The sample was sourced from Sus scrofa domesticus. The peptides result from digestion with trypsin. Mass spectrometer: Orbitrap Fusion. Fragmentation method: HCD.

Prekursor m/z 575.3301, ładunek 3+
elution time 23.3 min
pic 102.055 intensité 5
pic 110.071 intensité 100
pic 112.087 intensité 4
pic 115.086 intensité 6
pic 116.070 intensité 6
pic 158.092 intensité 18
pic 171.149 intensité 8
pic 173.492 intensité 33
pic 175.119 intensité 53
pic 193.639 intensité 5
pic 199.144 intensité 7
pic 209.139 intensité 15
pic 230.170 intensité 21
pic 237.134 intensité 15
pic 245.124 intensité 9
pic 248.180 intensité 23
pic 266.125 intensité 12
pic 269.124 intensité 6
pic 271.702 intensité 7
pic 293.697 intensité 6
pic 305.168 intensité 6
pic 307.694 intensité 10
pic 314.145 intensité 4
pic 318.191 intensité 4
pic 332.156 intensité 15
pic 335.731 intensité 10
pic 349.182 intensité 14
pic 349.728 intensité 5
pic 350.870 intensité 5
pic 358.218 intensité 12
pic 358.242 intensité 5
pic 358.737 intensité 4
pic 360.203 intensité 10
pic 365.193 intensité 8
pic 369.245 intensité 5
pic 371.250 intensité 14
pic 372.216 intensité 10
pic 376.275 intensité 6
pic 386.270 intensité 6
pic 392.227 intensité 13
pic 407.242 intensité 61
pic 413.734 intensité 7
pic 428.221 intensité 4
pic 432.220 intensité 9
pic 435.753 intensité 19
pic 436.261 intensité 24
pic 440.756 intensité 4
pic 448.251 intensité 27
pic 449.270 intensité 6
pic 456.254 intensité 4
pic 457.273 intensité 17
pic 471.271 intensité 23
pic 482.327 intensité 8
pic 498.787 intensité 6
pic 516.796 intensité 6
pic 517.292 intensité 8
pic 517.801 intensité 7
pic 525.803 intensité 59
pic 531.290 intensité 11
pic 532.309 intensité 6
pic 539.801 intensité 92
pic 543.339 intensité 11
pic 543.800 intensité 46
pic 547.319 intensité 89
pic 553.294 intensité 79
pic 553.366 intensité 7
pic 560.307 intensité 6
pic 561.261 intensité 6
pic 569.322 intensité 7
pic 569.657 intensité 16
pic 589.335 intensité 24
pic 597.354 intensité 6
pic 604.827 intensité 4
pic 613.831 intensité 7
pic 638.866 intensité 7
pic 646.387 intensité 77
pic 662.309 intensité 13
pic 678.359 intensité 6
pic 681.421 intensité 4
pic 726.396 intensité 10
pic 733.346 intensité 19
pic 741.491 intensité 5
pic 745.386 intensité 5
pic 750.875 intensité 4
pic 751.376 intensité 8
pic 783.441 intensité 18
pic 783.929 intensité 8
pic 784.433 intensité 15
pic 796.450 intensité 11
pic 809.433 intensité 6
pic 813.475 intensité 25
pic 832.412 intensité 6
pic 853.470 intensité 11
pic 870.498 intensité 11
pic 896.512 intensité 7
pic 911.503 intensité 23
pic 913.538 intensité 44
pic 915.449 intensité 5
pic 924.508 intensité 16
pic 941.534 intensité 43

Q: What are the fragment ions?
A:
110.071 → imm H
112.087 → imm R-NH3
158.092 → y1-NH3+
171.149 → internal-VV-CO
175.119 → y1+
193.639 → b1++
199.144 → internal-VV
209.139 → internal-HV-CO
230.170 → whole tag
237.134 → internal-HV
245.124 → y2-NH3+
266.125 → internal-GAH
332.156 → y3-NH3+
349.182 → y3+
349.728 → b4++
365.193 → internal-GAHV
386.270 → b1+
392.227 → y7++
407.242 → b5++
435.753 → b6++
448.251 → y4+
456.254 → y9++
471.271 → b7++
482.327 → b2-NH3+
531.290 → b8-NH3++
539.801 → b8++
547.319 → y5+
553.366 → b3-NH3+
569.322 → p-H2O+++
569.657 → p-NH3+++
589.335 → b9++
638.866 → b10++
646.387 → y6+
681.421 → b4-NH3+
783.441 → y7+
796.450 → b5-NH3+
813.475 → b5+
853.470 → b6-NH3+
870.498 → b6+
911.503 → y9+
913.538 → a7+
924.508 → b7-NH3+
941.534 → b7+

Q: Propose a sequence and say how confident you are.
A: (tmt)-RLAQDGAHVVVSSR
Match confidence: near certain, 99%
Could also be: n/a

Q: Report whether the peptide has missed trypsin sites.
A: 1: after R1.

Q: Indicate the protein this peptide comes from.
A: Dehydrogenase/reductase SDR family member 4 (DHRS4, Q8WNV7), residues 52 to 65; it is shared, with other genes numbering 2.